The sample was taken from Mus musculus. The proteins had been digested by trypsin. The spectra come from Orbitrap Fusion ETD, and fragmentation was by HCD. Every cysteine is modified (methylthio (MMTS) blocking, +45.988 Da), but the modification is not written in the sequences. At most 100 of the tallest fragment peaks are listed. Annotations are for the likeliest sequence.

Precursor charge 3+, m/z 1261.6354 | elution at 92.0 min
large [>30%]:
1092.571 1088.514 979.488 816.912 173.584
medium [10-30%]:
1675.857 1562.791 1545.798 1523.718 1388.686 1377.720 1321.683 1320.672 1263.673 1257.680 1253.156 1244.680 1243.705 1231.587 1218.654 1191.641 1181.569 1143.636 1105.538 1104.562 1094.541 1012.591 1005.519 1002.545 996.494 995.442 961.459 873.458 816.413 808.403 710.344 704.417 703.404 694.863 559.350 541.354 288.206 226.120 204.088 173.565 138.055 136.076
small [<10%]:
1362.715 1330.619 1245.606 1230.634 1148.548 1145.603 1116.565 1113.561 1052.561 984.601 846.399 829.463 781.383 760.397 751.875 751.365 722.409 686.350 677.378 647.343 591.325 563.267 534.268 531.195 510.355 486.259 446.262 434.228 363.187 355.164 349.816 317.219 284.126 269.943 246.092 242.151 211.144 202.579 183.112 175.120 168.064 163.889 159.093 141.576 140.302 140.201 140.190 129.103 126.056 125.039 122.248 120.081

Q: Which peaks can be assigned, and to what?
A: 120.081 is F immonium, 129.103 is y1-H2O, 136.076 is Y immonium, 173.584 is y3-NH3^2, 363.187 is y3, 434.228 is y4, 541.354 is b5, 563.267 is y5, 686.350 is b13-NH3^2, 694.863 is b13^2, 710.344 is y6, 751.875 is b14^2, 781.383 is y7, 816.413 is b15^2, 816.912 is b15^2 isotope, 961.459 is y9-H2O, 979.488 is y9, 984.601 is a10, 996.494 is b18-NH3^2, 1012.591 is b10, 1092.571 is y10, 1143.636 is b11, 1191.641 is y11, 1257.680 is b12, 1320.672 is y12, 1321.683 is y12 isotope, 1377.720 is y13, 1562.791 is y15, 1675.857 is y16

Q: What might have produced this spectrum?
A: LGTIRPSSTVMNMNEIYTVLGQGEVLPTAFEASEK (very strong)